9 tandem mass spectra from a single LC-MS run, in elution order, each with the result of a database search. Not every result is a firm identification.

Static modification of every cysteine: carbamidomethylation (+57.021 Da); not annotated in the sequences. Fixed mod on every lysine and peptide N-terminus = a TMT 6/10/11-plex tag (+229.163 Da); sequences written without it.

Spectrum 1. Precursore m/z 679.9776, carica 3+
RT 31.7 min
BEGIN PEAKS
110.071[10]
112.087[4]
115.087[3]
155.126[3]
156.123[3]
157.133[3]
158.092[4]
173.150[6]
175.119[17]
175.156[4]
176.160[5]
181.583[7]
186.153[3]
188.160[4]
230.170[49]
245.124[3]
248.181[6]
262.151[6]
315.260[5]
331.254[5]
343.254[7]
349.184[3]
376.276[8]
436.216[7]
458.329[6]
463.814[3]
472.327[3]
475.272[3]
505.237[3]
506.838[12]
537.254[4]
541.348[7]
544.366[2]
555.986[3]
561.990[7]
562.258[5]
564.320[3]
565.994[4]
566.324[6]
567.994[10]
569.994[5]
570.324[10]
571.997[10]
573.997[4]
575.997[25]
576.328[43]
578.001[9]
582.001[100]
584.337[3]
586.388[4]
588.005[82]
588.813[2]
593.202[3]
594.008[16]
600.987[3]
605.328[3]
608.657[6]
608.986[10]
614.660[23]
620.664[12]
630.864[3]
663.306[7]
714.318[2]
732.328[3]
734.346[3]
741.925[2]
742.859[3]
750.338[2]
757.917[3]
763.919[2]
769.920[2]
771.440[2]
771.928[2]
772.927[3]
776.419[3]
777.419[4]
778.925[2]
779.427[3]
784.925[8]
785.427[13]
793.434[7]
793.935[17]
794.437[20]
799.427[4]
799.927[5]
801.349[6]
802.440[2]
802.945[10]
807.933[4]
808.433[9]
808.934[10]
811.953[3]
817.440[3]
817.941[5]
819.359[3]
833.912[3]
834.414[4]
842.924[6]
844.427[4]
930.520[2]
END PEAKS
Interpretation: ISRKS[Phospho]S[Phospho]TGS[Phospho]SSSR
Conf.: 0.80
Lower-ranked matches: none of these (0.20)
Fragment matches: 175.12 y1, 262.15 y2, 349.18 y3, 436.22 y4, 343.25 b1, 586.39 b3, 472.33 b4^2, 158.09 y1-NH3, 245.12 y2-NH3, 505.24 y5-H3PO4, 562.26 y6-H3PO4, 663.31 y7-H3PO4, 463.81 b4-NH3^2, 506.84 b5-H3PO4^2, 315.26 a1, 112.09 imm R-NH3, 230.17 cleaved tag

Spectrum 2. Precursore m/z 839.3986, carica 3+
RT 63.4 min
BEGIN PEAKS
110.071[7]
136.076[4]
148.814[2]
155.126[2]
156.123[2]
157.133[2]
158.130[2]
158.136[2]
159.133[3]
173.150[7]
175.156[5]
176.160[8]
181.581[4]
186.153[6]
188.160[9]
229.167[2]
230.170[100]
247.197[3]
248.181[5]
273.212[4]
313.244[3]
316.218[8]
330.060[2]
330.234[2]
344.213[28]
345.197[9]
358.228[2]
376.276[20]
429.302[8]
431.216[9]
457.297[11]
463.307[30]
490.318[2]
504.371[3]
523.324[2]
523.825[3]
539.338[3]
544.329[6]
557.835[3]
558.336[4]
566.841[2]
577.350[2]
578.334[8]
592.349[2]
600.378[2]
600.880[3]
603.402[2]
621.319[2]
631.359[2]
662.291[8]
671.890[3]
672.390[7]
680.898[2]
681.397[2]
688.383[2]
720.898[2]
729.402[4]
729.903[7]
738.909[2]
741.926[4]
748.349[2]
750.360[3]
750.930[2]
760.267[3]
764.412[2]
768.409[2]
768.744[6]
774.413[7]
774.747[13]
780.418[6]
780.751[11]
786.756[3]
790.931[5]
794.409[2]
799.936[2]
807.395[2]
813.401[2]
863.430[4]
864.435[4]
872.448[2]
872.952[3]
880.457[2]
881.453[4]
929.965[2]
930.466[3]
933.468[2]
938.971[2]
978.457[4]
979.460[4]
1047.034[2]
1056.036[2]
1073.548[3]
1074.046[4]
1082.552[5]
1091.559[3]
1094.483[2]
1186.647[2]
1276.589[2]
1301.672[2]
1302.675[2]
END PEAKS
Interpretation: NISSGKS[Phospho]IDDS[Phospho]TDNSK isolated at M+1
Conf.: 0.35
Lower-ranked matches: NISSGKS[Phospho]IDDST[Phospho]DNSK isolated at M+1 (0.30); NISSGKSIDDS[Phospho]T[Phospho]DNSK isolated at M+1 (0.05); none of these (0.30)
Localization is not certain.
Fragment matches, assuming the first: 376.28 y1, 463.31 y2, 577.35 y3, 344.21 b1, 457.30 b2, 544.33 b3, 631.36 b4, 688.38 b5, 523.32 b6^2, 557.84 b7-H3PO4^2, 671.89 b9-H3PO4^2, 729.40 b10-H3PO4^2, 863.43 b12-H3PO4^2, 316.22 a1, 429.30 a2, 230.17 cleaved tag, 523.83 b6^2 13C, 558.34 b7-H3PO4^2 13C, 672.39 b9-H3PO4^2 13C, 729.90 b10-H3PO4^2 13C

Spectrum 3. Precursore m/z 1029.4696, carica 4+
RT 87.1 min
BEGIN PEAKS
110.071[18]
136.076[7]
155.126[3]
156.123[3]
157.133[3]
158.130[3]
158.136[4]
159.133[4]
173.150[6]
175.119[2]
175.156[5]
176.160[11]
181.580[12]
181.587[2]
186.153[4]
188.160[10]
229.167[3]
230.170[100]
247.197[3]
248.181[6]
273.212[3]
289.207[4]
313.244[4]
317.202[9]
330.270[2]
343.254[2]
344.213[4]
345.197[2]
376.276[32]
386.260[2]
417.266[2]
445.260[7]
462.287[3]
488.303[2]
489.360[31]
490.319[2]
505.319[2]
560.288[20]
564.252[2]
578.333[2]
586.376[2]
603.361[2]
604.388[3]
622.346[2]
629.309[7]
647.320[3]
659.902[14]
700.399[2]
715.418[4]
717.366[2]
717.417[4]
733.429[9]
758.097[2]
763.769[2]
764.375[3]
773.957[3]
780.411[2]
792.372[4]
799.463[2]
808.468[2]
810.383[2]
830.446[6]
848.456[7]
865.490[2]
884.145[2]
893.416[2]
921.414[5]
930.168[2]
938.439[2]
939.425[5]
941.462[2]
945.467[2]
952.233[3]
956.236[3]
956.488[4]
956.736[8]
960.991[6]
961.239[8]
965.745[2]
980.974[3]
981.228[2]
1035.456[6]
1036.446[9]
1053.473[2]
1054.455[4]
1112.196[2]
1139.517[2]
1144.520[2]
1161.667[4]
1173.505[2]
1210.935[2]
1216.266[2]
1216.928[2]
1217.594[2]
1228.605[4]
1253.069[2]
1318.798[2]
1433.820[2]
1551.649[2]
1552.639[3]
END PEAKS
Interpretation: SQDSYENHT[Phospho]YDKS[Phospho]NNS[Phospho]IDLKDEDIK
Conf.: 0.80
Lower-ranked matches: SQDSYENHT[Phospho]Y[Phospho]DKSNNS[Phospho]IDLKDEDIK (0.10); SQDSYENHTY[Phospho]DKS[Phospho]NNS[Phospho]IDLKDEDIK (0.05)
Localization is not certain.
Fragment matches, assuming the first: 376.28 y1, 489.36 y2, 604.39 y3, 733.43 y4, 848.46 y5, 603.36 y6^2, 1318.80 y7, 659.90 y7^2, 1433.82 y8, 717.42 y8^2, 773.96 y9^2, 317.20 b1, 445.26 b2, 560.29 b3, 647.32 b4, 810.38 b5, 939.43 b6, 1053.47 b7, 586.38 y3-H2O, 715.42 y4-H2O, 830.45 y5-H2O, 808.47 y10-H3PO4^2, 865.49 y11-H3PO4^2, 629.31 b4-H2O, 792.37 b5-H2O, 921.41 b6-H2O, 1035.46 b7-H2O, 1036.45 b7-NH3, 1173.51 b8-NH3, 1551.65 b11-H3PO4, 289.21 a1, 417.27 a2, 717.37 int KDED, 110.07 imm H, 136.08 imm Y, 230.17 cleaved tag

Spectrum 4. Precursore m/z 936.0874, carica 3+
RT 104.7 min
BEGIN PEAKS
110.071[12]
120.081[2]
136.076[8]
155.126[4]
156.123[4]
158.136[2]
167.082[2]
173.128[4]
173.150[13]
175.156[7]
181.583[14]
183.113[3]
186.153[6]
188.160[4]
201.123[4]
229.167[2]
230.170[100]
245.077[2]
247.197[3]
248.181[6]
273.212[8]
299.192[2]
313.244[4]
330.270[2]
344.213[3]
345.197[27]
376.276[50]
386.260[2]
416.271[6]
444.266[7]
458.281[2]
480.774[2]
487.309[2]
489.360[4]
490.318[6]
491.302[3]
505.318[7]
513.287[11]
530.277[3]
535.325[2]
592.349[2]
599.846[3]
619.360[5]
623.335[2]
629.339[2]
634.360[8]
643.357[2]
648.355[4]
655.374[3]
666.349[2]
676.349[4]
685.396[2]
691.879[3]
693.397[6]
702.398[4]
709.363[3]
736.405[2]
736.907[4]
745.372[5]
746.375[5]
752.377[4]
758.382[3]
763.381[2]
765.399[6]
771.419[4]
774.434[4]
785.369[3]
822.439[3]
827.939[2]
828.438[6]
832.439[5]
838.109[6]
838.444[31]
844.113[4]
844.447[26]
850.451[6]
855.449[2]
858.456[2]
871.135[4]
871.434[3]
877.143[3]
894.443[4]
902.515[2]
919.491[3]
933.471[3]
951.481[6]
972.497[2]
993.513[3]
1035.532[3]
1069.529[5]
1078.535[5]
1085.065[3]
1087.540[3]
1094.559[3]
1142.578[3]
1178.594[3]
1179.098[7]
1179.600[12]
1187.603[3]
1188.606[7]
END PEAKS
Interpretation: DVS[Phospho]YS[Phospho]INS[Phospho]YKEETTDK
Conf.: 0.60
Lower-ranked matches: DVS[Phospho]YSINS[Phospho]Y[Phospho]KEETTDK (0.15); DVS[Phospho]Y[Phospho]SINS[Phospho]YKEETTDK (0.05); none of these (0.20)
Localization is not certain.
Fragment matches, assuming the first: 376.28 y1, 491.30 y2, 592.35 y3, 693.40 y4, 822.44 y5, 951.48 y6, 736.41 y8^2, 933.47 y11^2, 345.20 b1, 444.27 b2, 827.94 y10-H3PO4^2, 513.29 b3-H3PO4, 676.35 b4-H3PO4, 416.27 a2, 136.08 imm Y, 230.17 cleaved tag

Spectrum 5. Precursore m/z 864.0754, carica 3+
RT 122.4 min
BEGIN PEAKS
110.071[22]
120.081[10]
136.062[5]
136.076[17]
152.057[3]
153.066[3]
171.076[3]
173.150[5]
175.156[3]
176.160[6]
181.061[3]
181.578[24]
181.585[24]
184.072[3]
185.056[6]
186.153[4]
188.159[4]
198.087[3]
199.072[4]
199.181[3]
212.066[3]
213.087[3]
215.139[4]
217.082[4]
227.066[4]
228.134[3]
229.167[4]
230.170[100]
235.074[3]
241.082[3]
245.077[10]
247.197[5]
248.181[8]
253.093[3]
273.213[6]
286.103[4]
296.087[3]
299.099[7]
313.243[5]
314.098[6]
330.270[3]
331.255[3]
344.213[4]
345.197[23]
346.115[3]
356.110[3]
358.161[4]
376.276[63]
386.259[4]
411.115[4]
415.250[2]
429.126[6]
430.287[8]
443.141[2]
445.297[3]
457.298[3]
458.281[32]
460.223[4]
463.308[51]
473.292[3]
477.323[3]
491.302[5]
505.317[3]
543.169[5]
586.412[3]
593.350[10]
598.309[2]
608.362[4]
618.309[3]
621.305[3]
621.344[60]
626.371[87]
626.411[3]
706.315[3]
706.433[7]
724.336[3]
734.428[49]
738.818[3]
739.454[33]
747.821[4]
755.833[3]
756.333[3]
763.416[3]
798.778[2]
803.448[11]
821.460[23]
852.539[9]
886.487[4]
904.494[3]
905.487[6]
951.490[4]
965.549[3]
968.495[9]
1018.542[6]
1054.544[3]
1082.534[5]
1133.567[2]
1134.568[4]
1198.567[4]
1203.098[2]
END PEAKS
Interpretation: DLYLSM[Oxidation]NDS[Phospho]EDELIYSK isolated at M+1
Conf.: 0.99
Fragment matches: 376.28 y1, 463.31 y2, 626.37 y3, 739.45 y4, 852.54 y5, 345.20 b1, 458.28 b2, 621.34 b3, 734.43 b4, 821.46 b5, 968.50 b6, 1082.53 b7, 445.30 y2-H2O, 608.36 y3-H2O, 803.45 b5-H2O, 904.49 b6-CH4SO, 1018.54 b7-CH4SO, 1133.57 b8-CH4SO, 430.29 a2, 593.35 a3, 706.43 a4, 1054.54 a7, 217.08 int ED-CO, 227.07 int ED-H2O, 235.07 int SM[Oxidation], 245.08 int ED, 358.16 int DEL, 136.08 imm Y, 230.17 cleaved tag, 1134.57 b8-CH4SO 13C

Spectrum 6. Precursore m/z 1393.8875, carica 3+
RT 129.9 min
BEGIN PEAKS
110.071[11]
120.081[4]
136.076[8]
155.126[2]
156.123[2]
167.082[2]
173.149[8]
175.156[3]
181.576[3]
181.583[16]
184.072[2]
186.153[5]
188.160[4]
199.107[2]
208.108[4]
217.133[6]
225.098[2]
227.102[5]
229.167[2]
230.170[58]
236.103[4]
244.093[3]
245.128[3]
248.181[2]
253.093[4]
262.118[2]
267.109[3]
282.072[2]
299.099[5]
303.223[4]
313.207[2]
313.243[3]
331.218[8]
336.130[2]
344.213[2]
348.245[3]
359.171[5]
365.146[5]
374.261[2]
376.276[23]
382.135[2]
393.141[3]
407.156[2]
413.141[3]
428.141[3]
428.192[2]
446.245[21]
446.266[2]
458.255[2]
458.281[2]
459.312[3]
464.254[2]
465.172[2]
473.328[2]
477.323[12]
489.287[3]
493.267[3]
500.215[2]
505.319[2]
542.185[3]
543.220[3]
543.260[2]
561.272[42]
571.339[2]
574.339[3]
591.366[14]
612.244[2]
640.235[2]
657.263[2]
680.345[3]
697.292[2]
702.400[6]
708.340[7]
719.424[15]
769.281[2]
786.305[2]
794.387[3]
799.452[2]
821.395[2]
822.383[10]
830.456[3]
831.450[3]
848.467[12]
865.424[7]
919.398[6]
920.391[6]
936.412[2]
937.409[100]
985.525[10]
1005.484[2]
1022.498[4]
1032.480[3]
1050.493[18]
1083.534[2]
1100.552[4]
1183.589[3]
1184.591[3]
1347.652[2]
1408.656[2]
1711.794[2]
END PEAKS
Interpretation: TDDFNDIPFNS[Phospho]DNEYIS[Phospho]S[Phospho]PEYM[Oxidation]DHEQNTK
Conf.: 0.20
Lower-ranked matches: TDDFNDIPFNS[Phospho]DNEY[Phospho]ISS[Phospho]PEYM[Oxidation]DHEQNTK (0.15); TDDFNDIPFNSDNEY[Phospho]IS[Phospho]S[Phospho]PEYM[Oxidation]DHEQNTK (0.15); TDDFNDIPFNS[Phospho]DNEYISS[Phospho]PEY[Phospho]M[Oxidation]DHEQNTK (0.10); none of these (0.40)
Localization is not certain.
Fragment matches, assuming the first: 376.28 y1, 477.32 y2, 591.37 y3, 719.42 y4, 848.47 y5, 985.53 y6, 493.27 y6^2, 1100.55 y7, 331.22 b1, 446.25 b2, 561.27 b3, 708.34 b4, 822.38 b5, 937.41 b6, 1050.49 b7, 1408.66 b10, 459.31 y2-H2O, 574.34 y3-NH3, 702.40 y4-NH3, 830.46 y5-H2O, 1083.53 y7-NH3, 1183.59 y8-CH4SO, 543.26 b3-H2O, 919.40 b6-H2O, 920.39 b6-NH3, 1032.48 b7-H2O, 303.22 a1, 680.35 a4, 794.39 a5, 1022.50 a7, 199.11 int PE-CO, 217.13 int PF-CO, 225.10 int DH-CO, 227.10 int PE, 244.09 int NE, 245.13 int PF, 253.09 int DH, 262.12 int FN, 267.11 int HE, 359.17 int PFN, 382.14 int DHE, 407.16 int NEY, 110.07 imm H, 120.08 imm F, 136.08 imm Y, 230.17 cleaved tag, 1184.59 y8-CH4SO 13C

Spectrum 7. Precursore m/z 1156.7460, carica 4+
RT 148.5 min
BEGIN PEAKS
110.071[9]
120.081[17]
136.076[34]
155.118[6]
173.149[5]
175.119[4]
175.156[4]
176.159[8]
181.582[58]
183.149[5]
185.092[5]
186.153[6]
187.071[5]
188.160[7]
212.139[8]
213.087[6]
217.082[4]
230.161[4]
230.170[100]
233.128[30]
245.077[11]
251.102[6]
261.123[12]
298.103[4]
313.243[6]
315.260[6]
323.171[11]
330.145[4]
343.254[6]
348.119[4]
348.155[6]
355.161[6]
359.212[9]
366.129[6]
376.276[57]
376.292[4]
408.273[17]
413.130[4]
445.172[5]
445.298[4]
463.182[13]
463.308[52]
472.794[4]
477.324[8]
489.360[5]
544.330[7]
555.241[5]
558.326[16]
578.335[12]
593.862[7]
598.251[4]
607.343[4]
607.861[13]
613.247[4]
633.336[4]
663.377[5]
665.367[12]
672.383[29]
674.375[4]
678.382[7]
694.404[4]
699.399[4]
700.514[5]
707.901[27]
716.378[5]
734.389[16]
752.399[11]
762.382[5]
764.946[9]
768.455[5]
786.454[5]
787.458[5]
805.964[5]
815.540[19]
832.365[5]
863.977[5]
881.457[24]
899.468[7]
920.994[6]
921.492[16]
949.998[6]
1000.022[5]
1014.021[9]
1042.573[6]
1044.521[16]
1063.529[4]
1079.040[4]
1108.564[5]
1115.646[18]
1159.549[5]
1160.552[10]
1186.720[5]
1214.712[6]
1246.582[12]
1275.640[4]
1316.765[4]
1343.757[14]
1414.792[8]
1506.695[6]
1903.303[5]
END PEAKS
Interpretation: LKDEGNVEALT[Phospho]DDGEEGS[Phospho]INEADPYSDYFS[Phospho]SDSK
Conf.: 0.90
Fragment matches: 376.28 y1, 463.31 y2, 578.34 y3, 665.37 y4, 832.37 y5, 343.25 b1, 700.51 b2, 815.54 b3, 408.27 b3^2, 472.79 b4^2, 1115.65 b6, 558.33 b6^2, 1214.71 b7, 607.86 b7^2, 1343.76 b8, 672.38 b8^2, 1414.79 b9, 707.90 b9^2, 445.30 y2-H2O, 734.39 y5-H3PO4, 881.46 y6-H3PO4, 1044.52 y7-H3PO4, 1159.55 y8-H3PO4, 1246.58 y9-H3PO4, 1506.70 y11-H3PO4, 663.38 b8-H2O^2, 805.96 b11-H3PO4^2, 920.99 b13-H3PO4^2, 1014.02 b15-H3PO4^2, 315.26 a1, 1186.72 a7, 185.09 int DP-CO, 187.07 int EG, 213.09 int DP, 217.08 int DE-CO, 233.13 int PY-CO, 245.08 int DE, 251.10 int YS, 261.12 int PY, 330.15 int PYS-H2O, 348.12 int YSD-H2O, 348.16 int PYS, 366.13 int YSD, 463.18 int DPYS, 120.08 imm F, 136.08 imm Y, 230.17 cleaved tag

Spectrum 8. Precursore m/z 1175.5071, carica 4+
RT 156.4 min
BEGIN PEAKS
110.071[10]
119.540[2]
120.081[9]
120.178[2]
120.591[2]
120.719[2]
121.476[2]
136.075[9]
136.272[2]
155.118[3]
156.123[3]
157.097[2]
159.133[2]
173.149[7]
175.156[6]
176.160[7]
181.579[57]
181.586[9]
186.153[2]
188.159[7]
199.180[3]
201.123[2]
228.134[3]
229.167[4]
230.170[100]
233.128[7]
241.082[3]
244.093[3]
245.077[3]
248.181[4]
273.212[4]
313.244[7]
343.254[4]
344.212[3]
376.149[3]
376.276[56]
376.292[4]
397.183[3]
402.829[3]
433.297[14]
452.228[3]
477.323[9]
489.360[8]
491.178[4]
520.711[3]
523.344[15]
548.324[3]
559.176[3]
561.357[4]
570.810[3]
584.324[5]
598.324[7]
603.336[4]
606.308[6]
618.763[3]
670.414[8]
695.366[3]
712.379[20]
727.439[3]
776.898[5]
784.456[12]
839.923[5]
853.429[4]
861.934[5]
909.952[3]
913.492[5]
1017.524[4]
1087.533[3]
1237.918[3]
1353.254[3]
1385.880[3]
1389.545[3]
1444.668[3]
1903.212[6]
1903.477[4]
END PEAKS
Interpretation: LNRNTHTELDETS[Phospho]IQNNLDS[Phospho]PYDDDSES[Phospho]LENFFK
Conf.: 0.20
Lower-ranked matches: LNRNTHTELDETS[Phospho]IQNNLDS[Phospho]PYDDDS[Phospho]ESLENFFK (0.15); LNRNTHTELDETS[Phospho]IQNNLDS[Phospho]PY[Phospho]DDDSESLENFFK (0.10); LNRNTHTELDET[Phospho]SIQNNLDS[Phospho]PYDDDSES[Phospho]LENFFK (0.10); none of these (0.45)
Localization is not certain.
Fragment matches, assuming the first: 376.28 y1, 523.34 y2, 670.41 y3, 784.46 y4, 913.49 y5, 343.25 b1, 727.44 b4, 598.32 b8^2, 712.38 b10^2, 776.90 b11^2, 861.93 b13-H3PO4^2, 376.15 int PYD, 491.18 int PYDD, 110.07 imm H, 120.08 imm F, 136.08 imm Y, 230.17 cleaved tag

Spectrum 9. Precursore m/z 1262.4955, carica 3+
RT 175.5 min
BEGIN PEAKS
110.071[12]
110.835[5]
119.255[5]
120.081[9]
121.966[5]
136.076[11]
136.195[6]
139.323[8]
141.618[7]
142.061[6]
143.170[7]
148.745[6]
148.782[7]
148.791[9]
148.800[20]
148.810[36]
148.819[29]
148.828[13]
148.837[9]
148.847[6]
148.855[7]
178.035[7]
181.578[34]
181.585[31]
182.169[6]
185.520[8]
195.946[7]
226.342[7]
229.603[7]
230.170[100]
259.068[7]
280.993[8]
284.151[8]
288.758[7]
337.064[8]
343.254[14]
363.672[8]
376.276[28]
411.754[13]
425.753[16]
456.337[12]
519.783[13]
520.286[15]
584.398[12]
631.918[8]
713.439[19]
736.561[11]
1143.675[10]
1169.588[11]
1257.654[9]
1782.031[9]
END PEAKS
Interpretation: IIQEHMGVYAS[Phospho]DFDEGEESES[Phospho]DFS[Phospho]GT[Phospho]K
Conf.: 0.10
Lower-ranked matches: IIQEHMGVYASDFDEGEES[Phospho]ES[Phospho]DFS[Phospho]GT[Phospho]K (0.10); IIQEHMGVYAS[Phospho]DFDEGEES[Phospho]ESDFS[Phospho]GT[Phospho]K (0.10); IIQEHMGVYAS[Phospho]DFDEGEES[Phospho]ES[Phospho]DFS[Phospho]GTK (0.10); none of these (0.60)
Localization is not certain.
Fragment matches, assuming the first: 376.28 y1, 343.25 b1, 456.34 b2, 584.40 b3, 713.44 b4, 425.75 b5^2, 519.78 b7^2, 110.07 imm H, 120.08 imm F, 136.08 imm Y, 230.17 cleaved tag, 520.29 b7^2 13C

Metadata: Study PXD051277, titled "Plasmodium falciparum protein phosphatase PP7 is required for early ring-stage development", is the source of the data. Organism: Plasmodium falciparum 3D7. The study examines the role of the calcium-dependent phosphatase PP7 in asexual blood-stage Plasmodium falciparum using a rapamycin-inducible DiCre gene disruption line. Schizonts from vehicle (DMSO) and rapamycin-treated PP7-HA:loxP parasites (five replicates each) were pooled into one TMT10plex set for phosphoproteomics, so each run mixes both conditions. Sample conditions: strain: 3D7 DiCre PP7-HA:loxP; material: schizonts (saponin-lysed parasite pellet); medium: RPMI 1640 with Albumax II in human erythrocytes; extract: SMOAC phosphopeptide enrichment, basic reversed-phase fractionation; tmt channels: vehicle (DMSO) vs rapamycin-induced PP7 disruption, 5 each; fraction: fraction 4. Digest: trypsin. How were the spectra acquired? On Orbitrap Eclipse, using HCD.